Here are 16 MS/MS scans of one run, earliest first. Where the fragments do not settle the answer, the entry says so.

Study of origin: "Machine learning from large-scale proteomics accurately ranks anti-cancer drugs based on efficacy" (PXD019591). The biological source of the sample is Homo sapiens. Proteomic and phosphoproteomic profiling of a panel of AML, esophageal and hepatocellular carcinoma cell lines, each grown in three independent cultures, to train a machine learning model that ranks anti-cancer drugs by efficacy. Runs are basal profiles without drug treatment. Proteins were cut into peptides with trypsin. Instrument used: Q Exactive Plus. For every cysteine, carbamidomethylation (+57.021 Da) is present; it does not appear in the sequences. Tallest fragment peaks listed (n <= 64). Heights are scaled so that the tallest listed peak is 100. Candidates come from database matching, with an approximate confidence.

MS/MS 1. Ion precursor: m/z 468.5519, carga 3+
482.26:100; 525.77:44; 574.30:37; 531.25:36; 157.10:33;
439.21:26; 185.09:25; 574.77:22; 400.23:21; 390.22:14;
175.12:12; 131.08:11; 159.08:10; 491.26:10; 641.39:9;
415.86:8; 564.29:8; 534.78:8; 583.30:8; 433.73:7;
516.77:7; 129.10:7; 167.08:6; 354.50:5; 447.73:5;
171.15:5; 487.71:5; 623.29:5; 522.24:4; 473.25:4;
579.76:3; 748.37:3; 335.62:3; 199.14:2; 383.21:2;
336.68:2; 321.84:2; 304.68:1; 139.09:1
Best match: ASPSPSPGRS[Phospho]PQR [0.99]
Modifications: phosphorylation on S10
Calculated monoisotopic mass: 1402.6354 Da
Precursor mass error: -1.1 ppm
Cleavages seen: 5 of 12
Interpreted peaks: {"y(9)-H3PO4++": 482.26, "y(10)-H3PO4++": 525.77, "y(11)-H3PO4++": 574.30, "y(9)++": 531.25, "internal SP-CO": 157.10, "y(7)++": 439.21, "internal SP": 185.09, "y(3)": 400.23, "y(7)-H3PO4++": 390.22, "y(1)": 175.12, "a(2)": 131.08, "b(2)": 159.08, "y(11)+++": 415.86, "y(8)-H3PO4++": 433.73, "internal SP-H2O": 167.08, "y(11)++": 623.29, "y(9)-H2O++": 522.24, "y(3)-NH3": 383.21}

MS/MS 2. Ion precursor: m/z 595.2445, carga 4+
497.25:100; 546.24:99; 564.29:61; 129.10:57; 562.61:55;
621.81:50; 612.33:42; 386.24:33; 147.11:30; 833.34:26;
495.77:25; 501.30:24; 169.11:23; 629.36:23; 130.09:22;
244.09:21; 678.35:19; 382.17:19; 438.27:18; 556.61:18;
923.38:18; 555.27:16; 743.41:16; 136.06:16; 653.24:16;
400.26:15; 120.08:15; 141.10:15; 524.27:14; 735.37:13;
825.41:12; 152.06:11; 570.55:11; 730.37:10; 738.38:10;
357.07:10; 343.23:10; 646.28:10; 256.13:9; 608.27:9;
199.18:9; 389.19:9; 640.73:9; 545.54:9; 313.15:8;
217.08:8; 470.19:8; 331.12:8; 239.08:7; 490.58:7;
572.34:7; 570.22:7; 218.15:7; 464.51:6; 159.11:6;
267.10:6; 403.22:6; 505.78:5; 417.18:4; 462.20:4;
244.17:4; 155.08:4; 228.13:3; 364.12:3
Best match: KFAS[Phospho]DDEHDEHDENGATGPVK [0.90]
Modifications: phosphorylation on S4
Calculated monoisotopic mass: 2376.9496 Da
Precursor mass error: -0.3 ppm
Cleavages seen: 7 of 20
Interpreted peaks: {"y(1)-H2O": 129.10, "y(7)-NH3": 612.33, "y(1)": 147.11, "y(5)": 501.30, "y(7)": 629.36, "y(1)-NH3": 130.09, "y(8)": 743.41, "y(4)": 400.26, "F immonium": 120.08, "y(3)": 343.23, "b(6)-H3PO4": 646.28, "y(6)": 572.34, "b(6)-NH3++": 364.12}

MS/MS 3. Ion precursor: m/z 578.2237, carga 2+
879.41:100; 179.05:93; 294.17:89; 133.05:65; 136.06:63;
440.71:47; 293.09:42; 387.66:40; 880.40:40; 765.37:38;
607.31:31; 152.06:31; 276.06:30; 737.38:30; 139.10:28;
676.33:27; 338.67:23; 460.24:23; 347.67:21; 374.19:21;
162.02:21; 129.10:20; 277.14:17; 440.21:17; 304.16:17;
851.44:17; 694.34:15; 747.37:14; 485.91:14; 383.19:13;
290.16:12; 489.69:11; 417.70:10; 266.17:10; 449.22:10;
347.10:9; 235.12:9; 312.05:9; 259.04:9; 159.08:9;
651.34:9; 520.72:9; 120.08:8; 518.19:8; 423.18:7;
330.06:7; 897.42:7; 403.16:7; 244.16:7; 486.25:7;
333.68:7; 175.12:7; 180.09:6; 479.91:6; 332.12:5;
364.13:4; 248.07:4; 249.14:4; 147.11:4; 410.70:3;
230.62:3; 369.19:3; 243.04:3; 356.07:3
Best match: RHPS[Phospho]FSANC [0.95]
Modifications: phosphorylation on S4
Calculated monoisotopic mass: 1154.4328 Da
Precursor mass error: +0.0 ppm
Cleavages seen: 4 of 8
Interpreted peaks: {"b(8)-H3PO4": 879.41, "y(1)": 179.05, "b(2)": 294.17, "y(2)": 293.09, "b(6)-H2O++": 387.66, "b(7)-H3PO4": 765.37, "b(5)-H3PO4": 607.31, "y(2)-NH3": 276.06, "b(4)-H3PO4": 460.24, "b(6)-H3PO4++": 347.67, "b(3)-NH3": 374.19, "b(2)-NH3": 277.14, "b(8)-H3PO4++": 440.21, "b(5)-H3PO4++": 304.16, "b(6)-H3PO4": 694.34, "b(7)-H3PO4++": 383.19, "a(2)": 266.17, "y(3)-NH3": 347.10, "internal HP": 235.12, "internal SA": 159.08, "F immonium": 120.08, "b(7)-H2O++": 423.18, "y(3)": 364.13, "b(4)-H3PO4++": 230.62}

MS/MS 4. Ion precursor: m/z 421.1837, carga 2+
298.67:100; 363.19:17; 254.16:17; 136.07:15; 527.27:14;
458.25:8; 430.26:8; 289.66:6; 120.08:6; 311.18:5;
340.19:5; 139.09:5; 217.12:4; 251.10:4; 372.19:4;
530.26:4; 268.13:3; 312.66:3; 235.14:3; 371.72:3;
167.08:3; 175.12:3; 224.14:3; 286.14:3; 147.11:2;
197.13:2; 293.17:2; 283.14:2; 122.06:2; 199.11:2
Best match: RPGFS[Phospho]PT [0.99]
Modifications: phosphorylation on S5
Calculated monoisotopic mass: 840.3531 Da
Precursor mass error: -0.3 ppm
Cleavages seen: 4 of 6
Interpreted peaks: {"b(2)": 254.16, "b(5)-H3PO4": 527.27, "b(4)": 458.25, "a(4)": 430.26, "F immonium": 120.08, "b(3)": 311.18, "y(2)": 217.12, "prec-H3PO4++": 372.19, "b(6)-H3PO4++": 312.66, "y(3)-H3PO4": 286.14, "b(3)-H2O": 293.17, "y(2)-H2O": 199.11}

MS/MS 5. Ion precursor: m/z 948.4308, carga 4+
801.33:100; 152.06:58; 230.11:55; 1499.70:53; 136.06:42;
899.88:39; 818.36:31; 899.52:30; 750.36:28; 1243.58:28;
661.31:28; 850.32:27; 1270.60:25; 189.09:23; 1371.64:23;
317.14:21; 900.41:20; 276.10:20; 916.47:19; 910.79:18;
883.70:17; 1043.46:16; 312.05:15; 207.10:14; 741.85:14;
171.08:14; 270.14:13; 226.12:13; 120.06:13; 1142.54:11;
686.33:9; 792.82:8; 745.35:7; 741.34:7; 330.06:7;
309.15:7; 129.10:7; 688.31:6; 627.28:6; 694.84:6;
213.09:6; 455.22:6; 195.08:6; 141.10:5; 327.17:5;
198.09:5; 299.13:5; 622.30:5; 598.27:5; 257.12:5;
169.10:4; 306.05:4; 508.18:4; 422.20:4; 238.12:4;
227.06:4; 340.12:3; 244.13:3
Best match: TQSEESRPQSLQQPATSTTETPAS[Phospho]PAHTTPQTQST [0.30]; TQSEESRPQSLQQPATSTTETPASPAHTT[Phospho]PQTQST [0.15]; TQSEESRPQSLQQPATSTTET[Phospho]PASPAHTTPQTQST [0.15]; TQSEESRPQSLQQPATS[Phospho]TTETPASPAHTTPQTQST [0.05]; none of these [0.35]
The doubt is over which residue is modified.
Interpreted peaks under the best match: {"b(7)-NH3": 801.33, "b(2)": 230.11, "b(13)": 1499.70, "b(7)": 818.36, "b(13)++": 750.36, "b(11)": 1243.58, "y(6)": 661.31, "y(2)-H2O": 189.09, "b(12)": 1371.64, "b(3)": 317.14, "b(9)": 1043.46, "y(2)": 207.10, "internal PAT": 270.14, "internal PQ": 226.12, "y(1)": 120.06, "b(12)++": 686.33, "b(13)-H2O++": 741.34, "internal TPQ-H2O": 309.15, "b(2)-NH3": 213.09, "internal PQTQ": 455.22, "internal PA-CO": 141.10, "internal TPQ": 327.17, "b(3)-H2O": 299.13, "b(11)++": 622.30, "internal QQ": 257.12, "internal PA": 169.10}

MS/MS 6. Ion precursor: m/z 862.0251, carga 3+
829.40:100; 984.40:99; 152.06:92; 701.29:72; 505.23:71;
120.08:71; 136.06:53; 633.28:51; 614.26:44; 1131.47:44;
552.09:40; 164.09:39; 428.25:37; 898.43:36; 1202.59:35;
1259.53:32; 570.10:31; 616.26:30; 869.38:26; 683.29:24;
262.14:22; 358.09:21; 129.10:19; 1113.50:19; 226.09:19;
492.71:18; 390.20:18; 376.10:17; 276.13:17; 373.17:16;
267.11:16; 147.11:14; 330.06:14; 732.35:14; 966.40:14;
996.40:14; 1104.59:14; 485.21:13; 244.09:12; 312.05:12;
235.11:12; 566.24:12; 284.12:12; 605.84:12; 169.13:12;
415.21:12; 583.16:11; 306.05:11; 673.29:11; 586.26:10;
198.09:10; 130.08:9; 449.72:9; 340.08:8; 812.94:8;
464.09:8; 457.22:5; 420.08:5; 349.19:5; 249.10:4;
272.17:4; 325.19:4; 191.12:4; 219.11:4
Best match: AFEHESPADFQNSQS[Phospho]PVQDQDK [0.99]
Modifications: phosphorylation on S15
Calculated monoisotopic mass: 2583.0551 Da
Precursor mass error: -0.6 ppm
Cleavages seen: 16 of 21
Interpreted peaks: {"y(7)": 829.40, "b(9)": 984.40, "b(6)": 701.29, "y(4)": 505.23, "F immonium": 120.08, "y(5)": 633.28, "b(5)": 614.26, "b(10)": 1131.47, "y(8)-H3PO4": 898.43, "b(11)": 1259.53, "y(5)-NH3": 616.26, "b(8)": 869.38, "y(2)": 262.14, "y(1)-H2O": 129.10, "b(9)++": 492.71, "y(3)": 390.20, "internal FQ": 276.13, "y(3)-NH3": 373.17, "internal EH": 267.11, "y(1)": 147.11, "y(6)": 732.35, "b(9)-H2O": 966.40, "y(8)": 996.40, "b(4)": 485.21, "internal QD": 244.09, "b(10)++": 566.24, "internal PAD": 284.12, "y(7)++": 415.21, "a(5)": 586.26, "y(1)-NH3": 130.08, "y(8)-H3PO4++": 449.72, "a(4)": 457.22, "internal EH-H2O": 249.10, "internal PVQ": 325.19, "a(2)": 191.12, "b(2)": 219.11}

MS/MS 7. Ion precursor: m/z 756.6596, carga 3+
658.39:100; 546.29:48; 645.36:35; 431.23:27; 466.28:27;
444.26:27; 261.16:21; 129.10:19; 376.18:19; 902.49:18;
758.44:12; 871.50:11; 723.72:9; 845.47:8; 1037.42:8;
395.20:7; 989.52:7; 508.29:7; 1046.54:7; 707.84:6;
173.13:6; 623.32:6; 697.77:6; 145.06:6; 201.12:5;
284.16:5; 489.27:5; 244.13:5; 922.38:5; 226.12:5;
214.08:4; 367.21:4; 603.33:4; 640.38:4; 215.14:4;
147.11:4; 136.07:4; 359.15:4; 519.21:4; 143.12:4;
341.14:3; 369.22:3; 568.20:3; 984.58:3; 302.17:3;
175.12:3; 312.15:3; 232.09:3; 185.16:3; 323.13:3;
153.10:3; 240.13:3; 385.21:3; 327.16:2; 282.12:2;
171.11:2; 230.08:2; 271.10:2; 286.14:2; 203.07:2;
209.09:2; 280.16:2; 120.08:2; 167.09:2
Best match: ISGHLDS[Phospho]DDDSGSGSLVGIDNK [0.98]
Modifications: phosphorylation on S7
Calculated monoisotopic mass: 2266.9591 Da
Precursor mass error: -0.9 ppm
Cleavages seen: 16 of 21
Interpreted peaks: {"y(5)": 546.29, "y(6)": 645.36, "y(2)": 261.16, "y(1)-H2O": 129.10, "y(3)": 376.18, "y(9)": 902.49, "y(7)": 758.44, "y(8)": 845.47, "b(10)-H3PO4": 1037.42, "b(4)": 395.20, "y(10)": 989.52, "b(5)": 508.29, "y(11)": 1046.54, "a(2)": 173.13, "b(6)": 623.32, "internal SG": 145.06, "b(2)": 201.12, "y(4)": 489.27, "y(2)-NH3": 244.13, "b(9)-H3PO4": 922.38, "internal SGS-H2O": 214.08, "a(4)": 367.21, "y(1)": 147.11, "y(3)-NH3": 359.15, "b(10)-H3PO4++": 519.21, "internal GI-CO": 143.12, "b(10)++": 568.20, "internal SGS": 232.09, "b(3)-H2O": 240.13, "internal VGID": 385.21, "internal SGH": 282.12, "internal GI": 171.11, "internal DN": 230.08, "internal GID": 286.14, "internal DS": 203.07}

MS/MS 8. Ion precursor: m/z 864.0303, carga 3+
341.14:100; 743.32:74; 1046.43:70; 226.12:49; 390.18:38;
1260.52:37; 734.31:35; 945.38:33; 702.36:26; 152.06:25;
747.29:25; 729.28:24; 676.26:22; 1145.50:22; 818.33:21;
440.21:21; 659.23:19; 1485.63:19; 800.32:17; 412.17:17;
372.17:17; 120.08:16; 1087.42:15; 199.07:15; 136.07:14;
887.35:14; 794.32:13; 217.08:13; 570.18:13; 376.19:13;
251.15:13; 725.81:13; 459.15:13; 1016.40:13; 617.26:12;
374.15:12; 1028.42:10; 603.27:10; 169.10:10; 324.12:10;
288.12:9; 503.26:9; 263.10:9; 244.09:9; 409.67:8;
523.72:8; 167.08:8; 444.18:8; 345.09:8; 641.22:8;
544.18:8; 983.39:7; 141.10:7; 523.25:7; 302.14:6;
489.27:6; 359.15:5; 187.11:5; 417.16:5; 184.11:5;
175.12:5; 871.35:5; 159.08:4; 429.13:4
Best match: QMDTEAAASEAPQDVTY[Phospho]AQLHSF [0.99]
Modifications: phosphorylation on Y17
Calculated monoisotopic mass: 2589.0731 Da
Precursor mass error: -1.5 ppm
Cleavages seen: 11 of 22
Interpreted peaks: {"internal PQD": 341.14, "y(12)++": 743.32, "y(8)": 1046.43, "internal PQ": 226.12, "y(3)": 390.18, "y(10)": 1260.52, "y(12)-H2O++": 734.31, "y(7)": 945.38, "y(6)": 702.36, "b(7)": 747.29, "b(7)-H2O": 729.28, "b(6)": 676.26, "y(9)": 1145.50, "b(8)": 818.33, "internal PQDV": 440.21, "b(6)-NH3": 659.23, "y(12)": 1485.63, "b(8)-H2O": 800.32, "y(3)-H2O": 372.17, "F immonium": 120.08, "b(11)-H2O": 1087.42, "internal DT-H2O": 199.07, "b(9)-H2O": 887.35, "internal DT": 217.08, "internal LH": 251.15, "b(4)-NH3": 459.15, "b(10)-H2O": 1016.40, "y(8)-H2O": 1028.42, "internal AP": 169.10, "internal ASE": 288.12, "y(4)": 503.26, "internal QD": 244.09, "y(8)++": 523.72, "internal TY[Phospho]": 345.09, "internal TY[Phospho]AQ": 544.18, "internal AP-CO": 141.10, "internal TEA": 302.14, "internal AASE": 359.15, "internal DTEA": 417.16}

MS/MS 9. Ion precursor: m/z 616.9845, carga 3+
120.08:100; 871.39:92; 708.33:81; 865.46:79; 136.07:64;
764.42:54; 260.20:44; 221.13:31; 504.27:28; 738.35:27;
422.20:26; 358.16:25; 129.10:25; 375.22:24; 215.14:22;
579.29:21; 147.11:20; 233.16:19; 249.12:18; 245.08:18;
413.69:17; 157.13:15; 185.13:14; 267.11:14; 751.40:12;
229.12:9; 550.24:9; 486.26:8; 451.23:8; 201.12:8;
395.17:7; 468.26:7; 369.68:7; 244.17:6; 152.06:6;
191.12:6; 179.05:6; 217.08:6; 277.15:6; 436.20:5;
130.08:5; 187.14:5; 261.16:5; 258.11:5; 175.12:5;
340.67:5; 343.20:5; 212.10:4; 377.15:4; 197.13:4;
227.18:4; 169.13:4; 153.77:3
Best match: ALEHQEYITFLEDLK [0.99]
Modifications: none
Calculated monoisotopic mass: 1847.9305 Da
Precursor mass error: +0.6 ppm
Cleavages seen: 11 of 14
Interpreted peaks: {"F immonium": 120.08, "b(7)": 871.39, "b(6)": 708.33, "y(7)": 865.46, "Y immonium": 136.07, "y(6)": 764.42, "y(2)": 260.20, "internal TF-CO": 221.13, "y(4)": 504.27, "internal LED": 358.16, "y(1)-H2O": 129.10, "y(3)": 375.22, "internal IT": 215.14, "b(5)": 579.29, "y(1)": 147.11, "internal FL-CO": 233.16, "internal TF": 249.12, "internal ED": 245.08, "a(2)": 157.13, "b(2)": 185.13, "internal EH": 267.11, "internal DL": 229.12, "y(4)-H2O": 486.26, "b(4)": 451.23, "internal DL-CO": 201.12, "internal EHQ": 395.17, "internal ED-CO": 217.08, "internal YI": 277.15, "b(7)++": 436.20, "y(1)-NH3": 130.08, "internal IT-CO": 187.14, "internal FL": 261.16, "internal QE": 258.11, "internal IT-H2O": 197.13}

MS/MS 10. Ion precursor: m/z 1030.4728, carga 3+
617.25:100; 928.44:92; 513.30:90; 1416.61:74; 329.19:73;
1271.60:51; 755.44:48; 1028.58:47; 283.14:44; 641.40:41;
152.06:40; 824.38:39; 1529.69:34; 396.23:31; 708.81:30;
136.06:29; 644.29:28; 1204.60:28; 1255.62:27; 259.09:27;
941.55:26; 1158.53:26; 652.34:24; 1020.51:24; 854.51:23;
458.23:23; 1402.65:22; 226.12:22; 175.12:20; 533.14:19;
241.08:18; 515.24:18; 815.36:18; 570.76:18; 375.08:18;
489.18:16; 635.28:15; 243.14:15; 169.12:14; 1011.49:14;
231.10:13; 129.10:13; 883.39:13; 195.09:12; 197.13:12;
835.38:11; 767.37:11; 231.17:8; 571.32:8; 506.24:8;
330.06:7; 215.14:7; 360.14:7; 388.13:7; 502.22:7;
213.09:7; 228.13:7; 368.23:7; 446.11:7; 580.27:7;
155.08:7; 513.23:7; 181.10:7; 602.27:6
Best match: SREEDPTLTEEEISAMY[Phospho]SSVNKPGQLV [0.90]; SREEDPTLTEEEIS[Phospho]AMYSSVNKPGQLV [0.10]
The doubt is over which residue is modified.
Modifications: phosphorylation on Y17
Calculated monoisotopic mass: 3088.3948 Da
Precursor mass error: +0.6 ppm
Cleavages seen: 18 of 26
Interpreted peaks under the best match: {"b(5)": 617.25, "b(8)": 928.44, "y(5)": 513.30, "b(12)": 1416.61, "y(11)": 1271.60, "y(7)": 755.44, "y(10)": 1028.58, "internal PGQ": 283.14, "y(6)": 641.40, "b(13)": 1529.69, "internal PGQL": 396.23, "b(12)++": 708.81, "b(11)++": 644.29, "internal EE": 259.09, "y(9)": 941.55, "b(10)": 1158.53, "y(8)": 854.51, "y(12)": 1402.65, "internal SAMY[Phospho]": 533.14, "internal EE-H2O": 241.08, "b(9)++": 515.24, "b(7)": 815.36, "b(10)-H2O++": 570.76, "internal MY[Phospho]": 375.08, "internal TEEE": 489.18, "b(11)-H2O++": 635.28, "internal NK": 243.14, "internal TE": 231.10, "internal TL-H2O": 197.13, "b(15)-H2O++": 835.38, "y(2)": 231.17, "b(9)-H2O++": 506.24, "internal TL": 215.14, "internal TEE": 360.14, "internal EEE": 388.13, "b(4)": 502.22, "internal DP": 213.09, "internal AMY[Phospho]": 446.11, "internal PG": 155.08}

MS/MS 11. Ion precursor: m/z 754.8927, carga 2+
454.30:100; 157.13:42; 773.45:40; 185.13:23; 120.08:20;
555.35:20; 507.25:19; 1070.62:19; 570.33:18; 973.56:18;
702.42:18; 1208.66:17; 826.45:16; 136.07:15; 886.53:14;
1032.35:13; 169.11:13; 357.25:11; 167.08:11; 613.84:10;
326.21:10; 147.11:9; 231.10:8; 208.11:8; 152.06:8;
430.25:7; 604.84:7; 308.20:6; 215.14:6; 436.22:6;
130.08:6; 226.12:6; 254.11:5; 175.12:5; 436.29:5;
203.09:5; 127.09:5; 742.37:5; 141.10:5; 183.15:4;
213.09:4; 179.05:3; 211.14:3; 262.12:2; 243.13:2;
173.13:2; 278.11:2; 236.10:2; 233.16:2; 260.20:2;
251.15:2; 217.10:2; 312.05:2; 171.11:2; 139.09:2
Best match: ALSS[Phospho]PSLAFTPPIK [0.95]
Modifications: phosphorylation on S4
Calculated monoisotopic mass: 1507.7687 Da
Precursor mass error: +1.4 ppm
Cleavages seen: 11 of 13
Interpreted peaks: {"y(4)": 454.30, "a(2)": 157.13, "y(7)": 773.45, "b(2)": 185.13, "F immonium": 120.08, "y(5)": 555.35, "y(10)": 1070.62, "y(11)-H3PO4++": 570.33, "y(9)": 973.56, "y(6)": 702.42, "y(8)": 886.53, "y(3)": 357.25, "y(12)-H3PO4++": 613.84, "y(1)": 147.11, "internal PPI": 308.20, "y(1)-NH3": 130.08, "y(4)-H2O": 436.29, "internal PI-CO": 183.15, "internal PI": 211.14, "y(2)": 260.20}

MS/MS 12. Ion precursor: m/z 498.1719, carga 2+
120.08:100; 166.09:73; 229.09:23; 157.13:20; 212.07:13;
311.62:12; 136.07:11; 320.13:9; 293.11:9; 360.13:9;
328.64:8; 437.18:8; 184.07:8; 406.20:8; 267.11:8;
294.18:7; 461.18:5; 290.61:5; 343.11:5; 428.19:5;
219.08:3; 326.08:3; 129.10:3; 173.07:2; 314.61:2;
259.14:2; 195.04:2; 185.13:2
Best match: NNMTAS[Phospho]MF [0.95]
Modifications: phosphorylation on S6
Calculated monoisotopic mass: 994.3290 Da
Precursor mass error: +0.3 ppm
Cleavages seen: 4 of 7
Interpreted peaks: {"F immonium": 120.08, "y(1)": 166.09, "b(2)": 229.09, "b(2)-NH3": 212.07, "b(3)": 360.13, "y(4)-H3PO4": 437.18, "b(4)": 461.18, "b(3)-NH3": 343.11}

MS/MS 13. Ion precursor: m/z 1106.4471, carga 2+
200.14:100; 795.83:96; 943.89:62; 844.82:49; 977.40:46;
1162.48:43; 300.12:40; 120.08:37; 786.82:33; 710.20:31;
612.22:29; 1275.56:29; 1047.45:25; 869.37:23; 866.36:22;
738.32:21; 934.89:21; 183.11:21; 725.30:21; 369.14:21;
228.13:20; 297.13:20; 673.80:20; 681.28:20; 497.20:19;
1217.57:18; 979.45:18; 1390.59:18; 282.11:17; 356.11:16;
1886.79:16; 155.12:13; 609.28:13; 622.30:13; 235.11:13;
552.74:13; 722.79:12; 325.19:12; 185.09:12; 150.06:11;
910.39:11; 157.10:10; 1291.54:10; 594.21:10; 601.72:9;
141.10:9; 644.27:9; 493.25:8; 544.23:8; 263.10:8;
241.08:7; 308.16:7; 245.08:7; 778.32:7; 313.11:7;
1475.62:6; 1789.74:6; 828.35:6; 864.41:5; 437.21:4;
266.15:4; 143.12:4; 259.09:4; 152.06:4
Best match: NLPSDS[Phospho]QDLGQHGLEEDFM [0.55]; NLPS[Phospho]DSQDLGQHGLEEDFM [0.35]
The doubt is over which residue is modified.
Interpreted peaks under the best match: {"a(2)": 200.14, "y(17)-H3PO4++": 943.89, "y(8)": 977.40, "y(10)": 1162.48, "internal PSD": 300.12, "F immonium": 120.08, "internal PSDS[Phospho]QD": 710.20, "y(11)": 1275.56, "b(2)": 228.13, "y(2)": 297.13, "y(12)": 1390.59, "internal PSD-H2O": 282.11, "y(17)-H3PO4": 1886.79, "b(3)": 325.19, "y(1)": 150.06, "y(9)-H2O++": 544.23, "b(3)-NH3": 308.16, "y(16)-H3PO4": 1789.74, "internal HGLE": 437.21}

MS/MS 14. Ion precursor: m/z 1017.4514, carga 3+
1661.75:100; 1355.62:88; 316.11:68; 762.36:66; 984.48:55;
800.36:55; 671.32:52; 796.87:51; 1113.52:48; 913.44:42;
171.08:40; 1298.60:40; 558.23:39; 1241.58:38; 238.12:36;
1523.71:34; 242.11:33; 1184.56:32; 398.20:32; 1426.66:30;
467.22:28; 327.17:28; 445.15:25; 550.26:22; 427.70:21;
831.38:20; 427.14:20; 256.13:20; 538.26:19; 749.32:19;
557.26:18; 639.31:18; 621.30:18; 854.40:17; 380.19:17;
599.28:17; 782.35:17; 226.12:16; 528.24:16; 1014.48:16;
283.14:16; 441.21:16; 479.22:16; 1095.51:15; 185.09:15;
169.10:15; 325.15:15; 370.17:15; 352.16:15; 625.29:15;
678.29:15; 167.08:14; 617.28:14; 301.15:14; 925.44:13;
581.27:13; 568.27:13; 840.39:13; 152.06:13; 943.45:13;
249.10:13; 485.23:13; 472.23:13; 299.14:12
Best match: S[Phospho]TAPSAAASASASAAASSPAGGGAEALELLEHC [0.35]; STAPS[Phospho]AAASASASAAASSPAGGGAEALELLEHC [0.25]; ST[Phospho]APSAAASASASAAASSPAGGGAEALELLEHC [0.15]; STAPSAAASASASAAASS[Phospho]PAGGGAEALELLEHC [0.10]
The doubt is over which residue is modified.
Interpreted peaks under the best match: {"y(13)": 1355.62, "y(2)": 316.11, "y(15)++": 762.36, "y(8)": 984.48, "y(6)": 800.36, "y(5)": 671.32, "y(16)-H2O++": 796.87, "y(9)": 1113.52, "y(7)": 913.44, "b(2)-H3PO4": 171.08, "y(12)": 1298.60, "y(4)": 558.23, "y(11)": 1241.58, "internal APS-H2O": 238.12, "y(15)": 1523.71, "b(3)-H3PO4": 242.11, "y(10)": 1184.56, "internal PSAAA": 398.20, "y(14)": 1426.66, "internal APSA": 327.17, "y(3)": 445.15, "y(3)-H2O": 427.14, "internal APS": 256.13, "y(9)++": 557.26, "b(8)-H3PO4": 639.31, "y(11)++": 621.30, "internal LEH": 380.19, "y(6)-H2O": 782.35, "internal PAGG": 283.14, "y(9)-H2O": 1095.51, "internal PS": 185.09, "internal AP": 169.10, "internal PS-H2O": 167.08, "internal SAAA": 301.15, "b(7)-H3PO4": 568.27, "y(17)-H2O++": 840.39, "internal PSAAAS": 485.23}

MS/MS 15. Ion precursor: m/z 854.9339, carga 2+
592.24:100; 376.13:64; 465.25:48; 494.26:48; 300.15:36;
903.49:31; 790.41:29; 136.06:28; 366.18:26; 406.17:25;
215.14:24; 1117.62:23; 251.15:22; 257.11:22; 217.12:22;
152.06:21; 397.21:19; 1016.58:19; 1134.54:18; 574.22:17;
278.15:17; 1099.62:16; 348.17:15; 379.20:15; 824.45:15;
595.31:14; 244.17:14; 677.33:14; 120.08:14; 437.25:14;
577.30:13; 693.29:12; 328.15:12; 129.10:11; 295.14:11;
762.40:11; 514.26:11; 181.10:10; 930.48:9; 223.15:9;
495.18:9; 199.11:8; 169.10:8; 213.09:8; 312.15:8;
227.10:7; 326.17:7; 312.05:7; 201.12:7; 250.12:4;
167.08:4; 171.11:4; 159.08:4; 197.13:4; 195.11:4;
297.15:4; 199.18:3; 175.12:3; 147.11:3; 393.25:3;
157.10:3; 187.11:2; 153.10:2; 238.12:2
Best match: HLDVPDIIITPPT[Phospho]PT [0.95]
Modifications: phosphorylation on T13
Calculated monoisotopic mass: 1707.8485 Da
Precursor mass error: +2.8 ppm
Cleavages seen: 10 of 14
Interpreted peaks: {"y(5)": 592.24, "internal PPT[Phospho]": 376.13, "b(4)": 465.25, "y(5)-H3PO4": 494.26, "y(3)-H3PO4": 300.15, "b(8)": 903.49, "b(7)": 790.41, "b(3)": 366.18, "internal IT": 215.14, "b(10)": 1117.62, "b(2)": 251.15, "y(2)": 217.12, "y(4)-H3PO4": 397.21, "b(9)": 1016.58, "y(5)-H2O": 574.22, "b(10)-H2O": 1099.62, "b(3)-H2O": 348.17, "y(6)-H3PO4": 595.31, "b(6)": 677.33, "a(4)": 437.25, "y(6)": 693.29, "a(2)": 223.15, "y(4)": 495.18, "y(2)-H2O": 199.11, "internal PD": 213.09, "internal DVP": 312.15, "internal PDI": 326.17, "internal VP": 197.13, "internal PP": 195.11}

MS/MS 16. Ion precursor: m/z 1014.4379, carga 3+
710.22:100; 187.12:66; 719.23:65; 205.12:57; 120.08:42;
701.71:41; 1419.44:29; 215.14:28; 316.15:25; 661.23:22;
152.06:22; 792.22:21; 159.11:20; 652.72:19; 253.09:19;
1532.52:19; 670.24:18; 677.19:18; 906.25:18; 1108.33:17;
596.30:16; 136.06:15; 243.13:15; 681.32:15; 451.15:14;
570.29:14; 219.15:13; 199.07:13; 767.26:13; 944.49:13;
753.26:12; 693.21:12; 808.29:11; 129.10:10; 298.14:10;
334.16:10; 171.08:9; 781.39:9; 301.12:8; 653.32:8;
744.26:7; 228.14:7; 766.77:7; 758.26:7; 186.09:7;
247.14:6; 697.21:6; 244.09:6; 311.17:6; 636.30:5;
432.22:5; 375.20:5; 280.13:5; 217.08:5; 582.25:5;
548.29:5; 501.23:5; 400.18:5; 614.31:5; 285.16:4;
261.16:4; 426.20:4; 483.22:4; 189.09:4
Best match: HDS[Phospho]EQDNSDNNTIFVQGLGENVTIESV [0.90]
Modifications: phosphorylation on S3
Calculated monoisotopic mass: 3040.2935 Da
Precursor mass error: -0.5 ppm
Cleavages seen: 9 of 26
Interpreted peaks: {"b(12)-H2O++": 710.22, "b(12)++": 719.23, "y(2)": 205.12, "F immonium": 120.08, "b(12)-H2O": 1419.44, "internal TI": 215.14, "y(3)-H2O": 316.15, "b(6)": 792.22, "b(2)": 253.09, "b(13)-H2O": 1532.52, "b(12)-H3PO4++": 670.24, "b(5)": 677.19, "b(7)": 906.25, "b(9)": 1108.33, "internal IE": 243.13, "b(4)-H3PO4": 451.15, "internal FV-CO": 219.15, "internal ES-H2O": 199.07, "b(13)-NH3++": 767.26, "b(7)-H3PO4": 808.29, "y(3)": 334.16, "internal VQ": 228.14, "b(13)-H2O++": 766.77, "internal QG": 186.09, "internal FV": 247.14, "internal QD": 244.09, "internal FVQG": 432.22, "internal FVQ": 375.20, "internal ES": 217.08, "y(5)": 548.29, "internal GENV": 400.18, "internal VQG": 285.16, "internal IF": 261.16, "internal ES-CO": 189.09}